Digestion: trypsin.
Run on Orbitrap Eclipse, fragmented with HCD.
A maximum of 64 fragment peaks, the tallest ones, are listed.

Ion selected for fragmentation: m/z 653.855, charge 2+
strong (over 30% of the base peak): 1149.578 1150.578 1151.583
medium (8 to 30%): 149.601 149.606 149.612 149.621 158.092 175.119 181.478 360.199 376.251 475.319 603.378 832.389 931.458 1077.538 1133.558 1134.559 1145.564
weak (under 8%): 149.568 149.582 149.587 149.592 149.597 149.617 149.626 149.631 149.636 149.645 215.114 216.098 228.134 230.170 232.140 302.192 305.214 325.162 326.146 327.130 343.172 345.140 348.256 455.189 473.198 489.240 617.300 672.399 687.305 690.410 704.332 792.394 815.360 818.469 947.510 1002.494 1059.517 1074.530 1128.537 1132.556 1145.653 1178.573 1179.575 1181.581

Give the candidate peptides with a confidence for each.
* (tmtpro)-AVQSQEQGR | near certain, 99%

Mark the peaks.
  360.199 y3
  376.251 b1
  475.319 b2
  603.378 b3
  175.119 y1
  158.092 y1-17
  931.458 y8
  832.389 y7
  704.332 y6
  947.510 b6
  305.214 tag ion
  348.256 a1
  343.172 y3-17
  690.410 b4
  617.300 y5
  473.198 internal QSQE
  232.140 y2
  345.140 internal SQE
  489.240 y4
  215.114 y2-17
  815.360 y7-17
  687.305 y6-17
  327.130 internal SQE-18
  818.469 b5
  672.399 b4-18

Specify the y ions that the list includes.
y1, y2, y3, y4, y5, y6, y7 and y8.

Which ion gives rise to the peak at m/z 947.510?
Identity of m/z 947.510: b6 - the first 6 residues (AVQSQE), charge 1+.

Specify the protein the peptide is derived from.
FERM and PDZ domain-containing protein 3 (FRMPD3, Q5JV73, Homo sapiens), residues 687 to 695; it is shared, with other genes numbering 1.